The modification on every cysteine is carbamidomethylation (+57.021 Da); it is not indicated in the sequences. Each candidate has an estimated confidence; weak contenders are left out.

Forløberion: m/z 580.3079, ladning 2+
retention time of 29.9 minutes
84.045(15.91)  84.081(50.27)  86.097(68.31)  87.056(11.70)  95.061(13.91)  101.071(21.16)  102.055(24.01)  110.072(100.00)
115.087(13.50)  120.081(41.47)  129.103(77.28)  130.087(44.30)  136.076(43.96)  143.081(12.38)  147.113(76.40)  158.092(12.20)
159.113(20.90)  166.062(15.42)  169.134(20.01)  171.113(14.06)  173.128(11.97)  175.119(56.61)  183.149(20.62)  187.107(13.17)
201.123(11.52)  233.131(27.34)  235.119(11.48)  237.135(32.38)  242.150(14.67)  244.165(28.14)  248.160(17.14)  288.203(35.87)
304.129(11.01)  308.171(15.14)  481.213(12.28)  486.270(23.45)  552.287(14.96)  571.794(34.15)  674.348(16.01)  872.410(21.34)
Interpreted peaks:
mz,ion
175.119,y1
288.203,y2
674.348,y5
486.270,b4
872.410,b7
158.092,y1-NH3
571.794,prec-NH3++
84.045,immonium E-H2O
86.097,immonium L/I
101.071,immonium Q
102.055,immonium E
Interpretation: RLTDQEELR
Match confidence: 0.90
Modified residues: none
Molecular formula: C47H82N16O18
Mass error: +1.7 ppm
Cleavages seen: 3 of 8
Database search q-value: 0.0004
Protein: RNA-binding protein RO60 (rop-1, Q27274)
Location: 411-419
Species: Caenorhabditis elegans
Precursor neutral mass: 1158.601 Da
Order not shown by the fragments: R1-D4, Q5-E7

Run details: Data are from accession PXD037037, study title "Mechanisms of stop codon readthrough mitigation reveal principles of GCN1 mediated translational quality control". The study's record names Caenorhabditis elegans and Homo sapiens. Protease used: trypsin. Fragmentation: HCD; instrument: Q Exactive HF.